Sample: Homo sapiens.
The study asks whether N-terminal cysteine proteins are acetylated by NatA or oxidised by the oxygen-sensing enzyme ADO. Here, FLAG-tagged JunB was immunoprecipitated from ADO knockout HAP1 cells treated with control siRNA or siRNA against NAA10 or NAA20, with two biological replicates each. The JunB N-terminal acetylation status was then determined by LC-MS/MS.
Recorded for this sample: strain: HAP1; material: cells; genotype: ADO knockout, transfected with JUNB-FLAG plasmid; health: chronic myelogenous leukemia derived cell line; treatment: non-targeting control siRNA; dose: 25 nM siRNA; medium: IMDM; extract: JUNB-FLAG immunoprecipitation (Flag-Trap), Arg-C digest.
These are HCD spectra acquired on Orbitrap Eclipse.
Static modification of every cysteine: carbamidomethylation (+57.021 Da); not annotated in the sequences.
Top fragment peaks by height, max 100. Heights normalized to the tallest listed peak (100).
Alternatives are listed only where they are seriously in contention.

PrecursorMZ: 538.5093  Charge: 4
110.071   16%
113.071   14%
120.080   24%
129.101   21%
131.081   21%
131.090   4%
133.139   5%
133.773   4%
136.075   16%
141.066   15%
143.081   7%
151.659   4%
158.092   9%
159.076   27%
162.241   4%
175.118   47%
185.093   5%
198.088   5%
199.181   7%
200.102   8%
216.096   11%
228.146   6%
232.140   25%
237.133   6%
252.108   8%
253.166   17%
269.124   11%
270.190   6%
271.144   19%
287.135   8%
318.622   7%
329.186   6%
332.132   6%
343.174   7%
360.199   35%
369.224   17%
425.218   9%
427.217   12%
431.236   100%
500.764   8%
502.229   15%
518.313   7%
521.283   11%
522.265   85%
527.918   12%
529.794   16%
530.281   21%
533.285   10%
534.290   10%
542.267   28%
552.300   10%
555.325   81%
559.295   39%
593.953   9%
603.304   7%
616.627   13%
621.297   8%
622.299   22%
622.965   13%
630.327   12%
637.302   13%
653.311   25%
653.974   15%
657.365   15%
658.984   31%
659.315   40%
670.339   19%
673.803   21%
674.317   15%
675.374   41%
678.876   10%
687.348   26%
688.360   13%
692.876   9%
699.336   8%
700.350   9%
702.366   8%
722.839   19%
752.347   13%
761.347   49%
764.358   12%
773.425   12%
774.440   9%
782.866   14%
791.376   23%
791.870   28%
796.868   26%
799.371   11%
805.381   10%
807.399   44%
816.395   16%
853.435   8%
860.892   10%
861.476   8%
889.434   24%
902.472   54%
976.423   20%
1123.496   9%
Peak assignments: 110.071 Imm-H, 120.080 Imm-F, 131.081 a2, 141.066 b2-H2O, 158.092 y1-NH3, 159.076 b2, 175.118 y1, 185.093 SP internal, 198.088 QS-H2O internal, 200.102 AQ internal, 216.096 QS internal, 232.140 y2, 237.133 VH internal, 269.124 b3-H2O, 287.135 b3, 343.174 y3-NH3, 360.199 y3, 431.236 y4, 527.918 y14³⁺, 542.267 y5-NH3, 559.295 y5, 622.299 y17³⁺, 630.327 y6, 659.315 b12-H2O²⁺, 687.348 y7, 722.839 y13²⁺, 752.347 b14-H2O²⁺, 761.347 b14²⁺, 782.866 y14-NH3²⁺, 791.376 y14²⁺, 791.870 y14²⁺+i, 796.868 b15²⁺, 799.371 y8-NH3, 816.395 y8, 860.892 b16²⁺, 889.434 y16²⁺, 976.423 y9, 1123.496 y10
Best candidate: GTQSPVHALHFCEGAQAQGR [almost certain]
Monoisotopic mass: 2150.0076 Da; Bonds covered: 15 of 19; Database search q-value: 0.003; Taxon: Homo sapiens; Precursor neutral mass: 2150.008 Da; Residues the ladder does not order: G1-T2, P5-V6, A8-H10